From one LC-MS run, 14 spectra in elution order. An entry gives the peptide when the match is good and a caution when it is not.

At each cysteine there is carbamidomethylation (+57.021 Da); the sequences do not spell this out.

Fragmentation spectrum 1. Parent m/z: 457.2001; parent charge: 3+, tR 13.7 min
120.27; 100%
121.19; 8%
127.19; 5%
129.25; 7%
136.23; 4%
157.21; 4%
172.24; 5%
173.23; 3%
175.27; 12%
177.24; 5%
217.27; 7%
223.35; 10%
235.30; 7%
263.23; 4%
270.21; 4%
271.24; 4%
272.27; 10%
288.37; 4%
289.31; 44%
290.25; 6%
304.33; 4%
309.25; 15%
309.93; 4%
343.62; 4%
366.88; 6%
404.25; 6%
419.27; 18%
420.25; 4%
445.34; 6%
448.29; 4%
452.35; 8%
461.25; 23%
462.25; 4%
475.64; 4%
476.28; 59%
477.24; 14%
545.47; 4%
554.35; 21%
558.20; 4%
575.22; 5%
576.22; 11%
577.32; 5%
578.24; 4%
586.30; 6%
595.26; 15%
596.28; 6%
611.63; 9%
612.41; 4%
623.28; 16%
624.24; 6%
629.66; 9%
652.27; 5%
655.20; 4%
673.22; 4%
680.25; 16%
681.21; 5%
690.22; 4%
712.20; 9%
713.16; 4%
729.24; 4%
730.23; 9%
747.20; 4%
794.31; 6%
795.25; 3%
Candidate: no confident match

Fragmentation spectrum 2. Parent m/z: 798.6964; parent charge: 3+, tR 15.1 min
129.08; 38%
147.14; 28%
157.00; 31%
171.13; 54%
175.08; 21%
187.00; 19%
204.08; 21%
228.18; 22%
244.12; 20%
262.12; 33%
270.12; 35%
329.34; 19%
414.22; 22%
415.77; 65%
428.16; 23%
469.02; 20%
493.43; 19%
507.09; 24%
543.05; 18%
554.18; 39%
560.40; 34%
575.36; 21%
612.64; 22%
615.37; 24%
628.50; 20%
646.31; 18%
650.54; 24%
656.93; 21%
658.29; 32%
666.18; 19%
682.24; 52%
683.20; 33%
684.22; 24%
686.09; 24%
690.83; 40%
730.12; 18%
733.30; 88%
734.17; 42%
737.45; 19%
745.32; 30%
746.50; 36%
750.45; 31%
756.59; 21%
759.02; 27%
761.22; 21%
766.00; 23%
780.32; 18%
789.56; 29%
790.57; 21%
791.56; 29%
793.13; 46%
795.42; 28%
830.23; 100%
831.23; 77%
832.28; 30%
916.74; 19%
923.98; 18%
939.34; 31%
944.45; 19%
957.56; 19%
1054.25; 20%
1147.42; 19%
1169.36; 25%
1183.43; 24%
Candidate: RLPGSFSSTGEESDNPPESSGEK
Match confidence: fairly confident, 90%
Annotated peaks:
129.08 → a1 or y1-H2O
147.14 → y1
270.12 → b2
415.77 → y8²⁺
507.09 → y5
560.40 → b11²⁺
658.29 → b6
733.30 → y7
734.17 → y7+i
745.32 → b7
830.23 → y8
944.45 → y9 or b18²⁺

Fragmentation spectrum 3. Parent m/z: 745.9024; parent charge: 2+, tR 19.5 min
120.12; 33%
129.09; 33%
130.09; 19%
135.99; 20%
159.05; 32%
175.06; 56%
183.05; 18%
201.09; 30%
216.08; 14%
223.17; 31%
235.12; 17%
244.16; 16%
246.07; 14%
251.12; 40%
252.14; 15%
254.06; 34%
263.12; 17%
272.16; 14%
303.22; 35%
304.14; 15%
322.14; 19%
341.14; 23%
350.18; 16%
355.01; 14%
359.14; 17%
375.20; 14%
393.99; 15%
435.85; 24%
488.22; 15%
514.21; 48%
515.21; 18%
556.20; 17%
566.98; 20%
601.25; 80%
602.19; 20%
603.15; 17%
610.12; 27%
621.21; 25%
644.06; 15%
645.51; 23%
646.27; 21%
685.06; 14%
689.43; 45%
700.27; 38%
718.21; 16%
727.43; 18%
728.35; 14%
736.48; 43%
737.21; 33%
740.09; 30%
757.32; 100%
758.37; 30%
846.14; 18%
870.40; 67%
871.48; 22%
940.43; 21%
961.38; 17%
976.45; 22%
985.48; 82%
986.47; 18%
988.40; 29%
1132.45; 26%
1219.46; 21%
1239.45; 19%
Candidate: LSASFDLGVSPNKR
Match confidence: confident, 99%
Annotated peaks:
120.12 → immonium F
175.06 → y1
183.05 → b2-H2O
201.09 → b2
244.16 → a3
254.06 → b3-H2O
272.16 → b3
303.22 → y2
341.14 → b4-H2O
359.14 → b4
435.85 → y8²⁺
488.22 → b5-H2O
514.21 → y4
515.21 → y4+i
566.98 → y10²⁺
601.25 → y5
602.19 → y5+i
621.21 → b6
689.43 → y13²⁺
700.27 → y6
736.48 → prec-H2O²⁺
757.32 → y7
758.37 → y7+i
870.40 → y8
871.48 → y8+i
985.48 → y9
986.47 → y9+i
1132.45 → y10
1219.46 → y11

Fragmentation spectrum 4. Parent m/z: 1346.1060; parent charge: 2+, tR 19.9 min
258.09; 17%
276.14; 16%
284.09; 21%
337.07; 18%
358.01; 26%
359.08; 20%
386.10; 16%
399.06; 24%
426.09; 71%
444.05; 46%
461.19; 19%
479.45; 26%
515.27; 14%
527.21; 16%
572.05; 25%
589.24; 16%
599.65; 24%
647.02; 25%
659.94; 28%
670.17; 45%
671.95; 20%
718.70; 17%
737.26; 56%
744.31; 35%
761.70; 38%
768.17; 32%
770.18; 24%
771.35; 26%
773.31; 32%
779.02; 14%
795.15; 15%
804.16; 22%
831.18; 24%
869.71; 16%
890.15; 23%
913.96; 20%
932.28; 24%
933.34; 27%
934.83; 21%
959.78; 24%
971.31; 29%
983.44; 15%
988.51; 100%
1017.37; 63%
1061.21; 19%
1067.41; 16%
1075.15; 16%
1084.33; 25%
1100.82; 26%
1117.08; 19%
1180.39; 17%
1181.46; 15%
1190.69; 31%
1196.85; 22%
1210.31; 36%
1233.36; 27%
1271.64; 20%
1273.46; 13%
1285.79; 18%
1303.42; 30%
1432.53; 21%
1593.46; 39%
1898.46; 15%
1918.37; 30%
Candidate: GGNANEDHHEVELWDNTIAQNAEK
Match confidence: confident, 99%
Annotated peaks:
258.09 → y2-H2O
276.14 → y2
386.10 → a5
444.05 → y4-NH3
461.19 → y4
572.05 → y5-NH3
589.24 → y5
659.94 → y6
773.31 → y7
795.15 → b8
913.96 → b9-H2O
932.28 → b9
959.78 → b17²⁺
971.31 → y9-NH3
988.51 → y9
1017.37 → y17²⁺
1061.21 → b10
1075.15 → y18²⁺
1918.37 → b17

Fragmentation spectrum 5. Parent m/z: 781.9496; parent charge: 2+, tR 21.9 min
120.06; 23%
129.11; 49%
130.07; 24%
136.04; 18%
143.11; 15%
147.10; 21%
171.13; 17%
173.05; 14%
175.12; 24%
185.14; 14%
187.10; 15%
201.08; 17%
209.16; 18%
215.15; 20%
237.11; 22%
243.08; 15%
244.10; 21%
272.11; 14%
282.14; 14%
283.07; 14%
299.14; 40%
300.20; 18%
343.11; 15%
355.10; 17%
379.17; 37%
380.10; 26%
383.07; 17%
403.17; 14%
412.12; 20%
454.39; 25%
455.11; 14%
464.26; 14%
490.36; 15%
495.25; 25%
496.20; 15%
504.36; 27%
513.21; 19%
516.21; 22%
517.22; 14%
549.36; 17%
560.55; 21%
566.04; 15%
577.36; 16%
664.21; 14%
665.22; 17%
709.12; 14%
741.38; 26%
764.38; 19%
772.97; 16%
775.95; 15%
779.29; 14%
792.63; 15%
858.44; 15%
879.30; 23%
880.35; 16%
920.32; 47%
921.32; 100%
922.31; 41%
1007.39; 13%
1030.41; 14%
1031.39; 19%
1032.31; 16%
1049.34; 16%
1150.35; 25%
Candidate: HVNLLGAPETVATIK
Match confidence: fairly confident, 90%
Annotated peaks:
129.11 → y1-H2O
147.10 → y1
209.16 → a2
237.11 → b2
243.08 → y2-NH3
464.26 → b4
549.36 → a5
577.36 → b5
772.97 → prec-H2O²⁺
858.44 → y8

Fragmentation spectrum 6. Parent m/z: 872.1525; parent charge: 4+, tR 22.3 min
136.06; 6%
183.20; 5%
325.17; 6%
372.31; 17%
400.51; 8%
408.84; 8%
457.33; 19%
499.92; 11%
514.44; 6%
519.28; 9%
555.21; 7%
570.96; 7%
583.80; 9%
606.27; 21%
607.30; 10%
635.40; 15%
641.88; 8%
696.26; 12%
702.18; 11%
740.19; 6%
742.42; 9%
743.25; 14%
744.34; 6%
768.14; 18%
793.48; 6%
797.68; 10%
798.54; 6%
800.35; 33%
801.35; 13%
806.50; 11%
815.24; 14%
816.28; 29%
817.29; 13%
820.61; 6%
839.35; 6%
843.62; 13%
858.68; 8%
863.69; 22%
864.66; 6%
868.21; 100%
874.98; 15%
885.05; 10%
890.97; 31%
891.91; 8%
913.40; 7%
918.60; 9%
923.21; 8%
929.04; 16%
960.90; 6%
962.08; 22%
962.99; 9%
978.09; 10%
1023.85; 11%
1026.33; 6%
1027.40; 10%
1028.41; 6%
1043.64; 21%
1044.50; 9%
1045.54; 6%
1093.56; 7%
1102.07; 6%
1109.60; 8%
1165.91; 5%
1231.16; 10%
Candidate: DNSTHFNPINEMYSSHQSIQQNLGH(+15.99)SSLGAR
Match confidence: leaning, 75%
Not ruled out: another sequence or form, doubtful, 25%
Annotated peaks:
136.06 → immonium Y
372.31 → y7²⁺
408.84 → b7²⁺
457.33 → b8²⁺ or y9²⁺
514.44 → y10²⁺
555.21 → b5
570.96 → b10²⁺
583.80 → y16³⁺
635.40 → b11²⁺
641.88 → y18³⁺
696.26 → y19³⁺
702.18 → b6
742.42 → y14²⁺
743.25 → y7
744.34 → y7+i
800.35 → y8
801.35 → y8+i
806.50 → y15²⁺
816.28 → b7
817.29 → b7+i
874.98 → y16²⁺
890.97 → y24³⁺
918.60 → y17²⁺
929.04 → b16-H2O²⁺ or y25³⁺
962.08 → y18²⁺
978.09 → y26³⁺
1026.33 → b9
1027.40 → y10
1028.41 → y10+i
1043.64 → y19²⁺
1102.07 → b19²⁺
1165.91 → b20²⁺

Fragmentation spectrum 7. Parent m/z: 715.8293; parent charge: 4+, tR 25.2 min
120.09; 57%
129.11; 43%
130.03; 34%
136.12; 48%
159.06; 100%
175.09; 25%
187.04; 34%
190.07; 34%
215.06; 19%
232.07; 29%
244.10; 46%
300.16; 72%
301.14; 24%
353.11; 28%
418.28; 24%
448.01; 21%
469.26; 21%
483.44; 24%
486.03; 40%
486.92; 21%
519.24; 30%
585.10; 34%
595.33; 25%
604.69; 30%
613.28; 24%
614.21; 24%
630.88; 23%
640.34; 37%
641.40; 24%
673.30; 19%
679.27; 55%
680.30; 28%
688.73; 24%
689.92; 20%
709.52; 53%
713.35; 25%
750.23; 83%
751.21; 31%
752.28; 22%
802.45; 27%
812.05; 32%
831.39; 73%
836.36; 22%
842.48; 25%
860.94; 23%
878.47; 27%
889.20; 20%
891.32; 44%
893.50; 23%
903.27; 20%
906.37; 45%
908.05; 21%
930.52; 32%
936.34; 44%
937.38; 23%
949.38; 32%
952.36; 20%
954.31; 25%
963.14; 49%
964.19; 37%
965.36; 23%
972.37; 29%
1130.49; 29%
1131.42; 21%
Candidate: no peptide assigned

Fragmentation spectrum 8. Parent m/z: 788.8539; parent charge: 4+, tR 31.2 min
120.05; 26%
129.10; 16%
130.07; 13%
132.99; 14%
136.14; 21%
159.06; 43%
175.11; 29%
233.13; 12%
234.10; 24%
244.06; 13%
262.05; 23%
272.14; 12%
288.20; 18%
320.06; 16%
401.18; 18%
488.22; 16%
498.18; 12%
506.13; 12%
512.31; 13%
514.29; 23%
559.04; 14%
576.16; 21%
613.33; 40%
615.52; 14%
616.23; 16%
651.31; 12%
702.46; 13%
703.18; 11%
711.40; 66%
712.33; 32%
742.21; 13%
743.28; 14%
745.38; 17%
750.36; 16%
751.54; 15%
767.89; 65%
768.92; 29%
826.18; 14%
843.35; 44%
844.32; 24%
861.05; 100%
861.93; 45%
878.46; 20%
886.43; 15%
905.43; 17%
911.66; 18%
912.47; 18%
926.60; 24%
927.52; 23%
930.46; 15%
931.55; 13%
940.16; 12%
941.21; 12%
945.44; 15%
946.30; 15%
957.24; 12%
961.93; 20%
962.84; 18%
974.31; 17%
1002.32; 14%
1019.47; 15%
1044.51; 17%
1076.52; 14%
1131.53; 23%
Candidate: DGM(+15.99)VTMHDVLDAMWLYENHKDESMLR
Match confidence: fairly confident, 95%
Not ruled out: DGMVTM(+15.99)HDVLDAMWLYENHKDESMLR, doubtful, 5%
The site of the modification is ambiguous.
Annotated peaks (top candidate):
136.14 → immonium Y
159.06 → immonium W
175.11 → y1
288.20 → y2
320.06 → b3
401.18 → b4-H2O or y3-H2O
488.22 → y4-H2O
506.13 → y4
651.31 → b6 or b12²⁺
711.40 → y11²⁺
750.36 → y6
767.89 → y12²⁺
861.05 → y13²⁺
878.46 → y7
926.60 → y14²⁺
945.44 → y23³⁺
961.93 → y15²⁺
1002.32 → b9
1019.47 → y16²⁺

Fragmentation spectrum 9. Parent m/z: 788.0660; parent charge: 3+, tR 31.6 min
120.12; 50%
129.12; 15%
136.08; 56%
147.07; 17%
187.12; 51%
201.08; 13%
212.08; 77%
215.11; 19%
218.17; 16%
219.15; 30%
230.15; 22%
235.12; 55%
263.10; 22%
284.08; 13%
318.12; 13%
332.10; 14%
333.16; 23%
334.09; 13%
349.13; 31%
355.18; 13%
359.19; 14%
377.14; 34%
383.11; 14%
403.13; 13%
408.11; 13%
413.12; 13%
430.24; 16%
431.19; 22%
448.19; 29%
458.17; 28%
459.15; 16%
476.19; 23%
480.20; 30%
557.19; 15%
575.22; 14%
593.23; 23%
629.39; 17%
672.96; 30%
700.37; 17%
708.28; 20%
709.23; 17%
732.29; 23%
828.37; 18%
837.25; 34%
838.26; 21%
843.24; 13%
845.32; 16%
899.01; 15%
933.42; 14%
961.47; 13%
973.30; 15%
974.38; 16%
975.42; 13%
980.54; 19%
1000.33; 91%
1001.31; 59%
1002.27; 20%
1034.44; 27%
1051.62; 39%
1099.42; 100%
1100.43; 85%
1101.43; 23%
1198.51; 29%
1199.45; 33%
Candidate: MRDLLAQFVDEAQLDQNISR
Match confidence: tentative, 50%
Not ruled out: another sequence or form, tentative, 50%
Annotated peaks:
120.12 → immonium F
403.13 → b3
629.39 → b5
700.37 → b6
732.29 → y6
828.37 → b7
845.32 → y7
973.30 → y8
980.54 → y17²⁺

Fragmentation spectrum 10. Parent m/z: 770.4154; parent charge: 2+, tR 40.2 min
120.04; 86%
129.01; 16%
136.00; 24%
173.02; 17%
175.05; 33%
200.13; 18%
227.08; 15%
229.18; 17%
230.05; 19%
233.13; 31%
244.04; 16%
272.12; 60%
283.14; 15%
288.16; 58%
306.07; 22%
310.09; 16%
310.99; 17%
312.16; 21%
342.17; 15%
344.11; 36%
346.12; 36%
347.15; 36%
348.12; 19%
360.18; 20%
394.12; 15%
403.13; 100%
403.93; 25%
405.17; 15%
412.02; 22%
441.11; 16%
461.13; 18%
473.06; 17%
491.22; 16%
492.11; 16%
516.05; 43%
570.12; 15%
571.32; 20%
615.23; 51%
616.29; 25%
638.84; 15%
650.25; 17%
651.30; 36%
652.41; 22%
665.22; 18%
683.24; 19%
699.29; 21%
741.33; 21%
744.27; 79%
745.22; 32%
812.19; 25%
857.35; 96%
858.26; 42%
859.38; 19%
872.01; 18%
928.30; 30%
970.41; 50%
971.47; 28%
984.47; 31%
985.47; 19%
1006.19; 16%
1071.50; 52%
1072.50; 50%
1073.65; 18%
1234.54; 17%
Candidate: GTFYTLLEVLMPR
Match confidence: confident, 99%
Annotated peaks:
120.04 → immonium F
136.00 → immonium Y
175.05 → y1
272.12 → y2
306.07 → b3
403.13 → y3
403.93 → y3+i
441.11 → a4
516.05 → y4
570.12 → b5
615.23 → y5
616.29 → y5+i
665.22 → b6-H2O
683.24 → b6
744.27 → y6
745.22 → y6+i
857.35 → y7
858.26 → y7+i
970.41 → y8
971.47 → y8+i
1071.50 → y9
1234.54 → y10

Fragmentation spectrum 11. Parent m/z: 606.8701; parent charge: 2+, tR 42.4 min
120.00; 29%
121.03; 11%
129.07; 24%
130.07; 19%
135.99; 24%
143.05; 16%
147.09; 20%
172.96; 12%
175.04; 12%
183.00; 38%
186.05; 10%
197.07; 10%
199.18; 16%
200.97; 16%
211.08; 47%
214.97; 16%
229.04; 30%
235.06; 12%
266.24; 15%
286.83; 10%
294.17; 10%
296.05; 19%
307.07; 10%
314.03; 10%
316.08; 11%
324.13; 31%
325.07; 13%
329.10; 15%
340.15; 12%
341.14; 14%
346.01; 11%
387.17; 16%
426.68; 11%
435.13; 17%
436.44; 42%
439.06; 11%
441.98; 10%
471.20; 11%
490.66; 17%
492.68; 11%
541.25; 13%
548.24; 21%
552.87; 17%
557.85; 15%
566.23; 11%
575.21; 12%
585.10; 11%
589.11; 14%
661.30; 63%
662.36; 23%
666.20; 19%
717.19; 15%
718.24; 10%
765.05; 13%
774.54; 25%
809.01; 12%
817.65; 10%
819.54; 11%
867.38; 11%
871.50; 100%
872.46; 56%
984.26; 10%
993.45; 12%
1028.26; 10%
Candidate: unidentified

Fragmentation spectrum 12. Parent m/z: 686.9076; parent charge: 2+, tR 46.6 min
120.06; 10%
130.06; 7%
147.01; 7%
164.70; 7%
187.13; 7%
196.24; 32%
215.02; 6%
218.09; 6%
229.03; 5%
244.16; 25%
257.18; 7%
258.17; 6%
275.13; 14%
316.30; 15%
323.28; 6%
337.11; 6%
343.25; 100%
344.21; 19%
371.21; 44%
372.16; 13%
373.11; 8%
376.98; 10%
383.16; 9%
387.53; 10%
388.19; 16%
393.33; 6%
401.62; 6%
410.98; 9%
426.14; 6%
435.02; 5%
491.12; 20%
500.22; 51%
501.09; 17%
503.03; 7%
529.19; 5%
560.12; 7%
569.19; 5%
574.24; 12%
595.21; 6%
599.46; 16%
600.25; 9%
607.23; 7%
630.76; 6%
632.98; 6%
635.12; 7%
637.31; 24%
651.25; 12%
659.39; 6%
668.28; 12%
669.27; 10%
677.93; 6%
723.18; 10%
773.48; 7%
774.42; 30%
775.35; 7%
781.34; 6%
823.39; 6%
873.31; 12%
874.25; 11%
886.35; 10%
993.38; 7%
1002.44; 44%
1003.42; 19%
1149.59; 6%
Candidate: unassigned

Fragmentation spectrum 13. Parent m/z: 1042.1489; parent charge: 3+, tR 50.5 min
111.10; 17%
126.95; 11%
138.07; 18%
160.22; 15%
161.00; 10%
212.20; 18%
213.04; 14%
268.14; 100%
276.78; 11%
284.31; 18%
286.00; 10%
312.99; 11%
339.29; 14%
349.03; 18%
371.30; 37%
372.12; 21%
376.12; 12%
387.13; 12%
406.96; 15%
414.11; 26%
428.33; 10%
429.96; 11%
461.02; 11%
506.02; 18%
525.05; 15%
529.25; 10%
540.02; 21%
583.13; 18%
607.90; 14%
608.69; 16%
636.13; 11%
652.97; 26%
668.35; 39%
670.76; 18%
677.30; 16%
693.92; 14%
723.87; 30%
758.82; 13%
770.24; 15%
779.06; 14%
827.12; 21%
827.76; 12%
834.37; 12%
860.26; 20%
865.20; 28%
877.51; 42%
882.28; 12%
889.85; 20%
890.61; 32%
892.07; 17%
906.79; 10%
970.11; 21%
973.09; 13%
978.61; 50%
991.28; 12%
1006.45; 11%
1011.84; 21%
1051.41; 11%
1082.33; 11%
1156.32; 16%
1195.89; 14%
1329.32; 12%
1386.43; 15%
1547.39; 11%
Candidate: unidentified

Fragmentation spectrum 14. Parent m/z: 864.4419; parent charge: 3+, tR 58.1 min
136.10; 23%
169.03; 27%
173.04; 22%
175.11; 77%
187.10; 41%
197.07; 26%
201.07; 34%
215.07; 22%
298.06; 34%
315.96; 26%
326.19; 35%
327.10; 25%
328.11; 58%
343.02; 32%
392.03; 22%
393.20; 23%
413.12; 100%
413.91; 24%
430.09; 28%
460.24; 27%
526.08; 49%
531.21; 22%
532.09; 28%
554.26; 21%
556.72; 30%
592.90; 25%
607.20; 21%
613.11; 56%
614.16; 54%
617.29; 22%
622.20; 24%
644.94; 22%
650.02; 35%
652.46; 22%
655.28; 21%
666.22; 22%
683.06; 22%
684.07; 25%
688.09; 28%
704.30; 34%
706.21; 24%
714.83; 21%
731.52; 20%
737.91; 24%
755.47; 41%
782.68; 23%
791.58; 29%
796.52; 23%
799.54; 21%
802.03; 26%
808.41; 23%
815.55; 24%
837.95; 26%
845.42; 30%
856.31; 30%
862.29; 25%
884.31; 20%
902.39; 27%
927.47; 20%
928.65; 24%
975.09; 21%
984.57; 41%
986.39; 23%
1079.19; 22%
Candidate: unidentified

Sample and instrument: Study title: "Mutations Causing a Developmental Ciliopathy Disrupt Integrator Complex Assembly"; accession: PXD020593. The study covers Drosophila melanogaster and Homo sapiens. The study identifies INTS13 germline variants in families with an oral-facial-digital ciliopathy and tests how they affect Integrator complex assembly. These runs are affinity pull-downs from nuclear extracts of S2 cells expressing tagged wild-type INTS13, the two patient-derived INTS13 variants, or INTS15, compared with control pull-downs, to identify co-purifying Integrator subunits. Conditions of this sample: strain: S2. The protease used was trypsin. Instrument | Orbitrap Fusion. Low-resolution MS/MS; allow 0.5 m/z on fragment masses.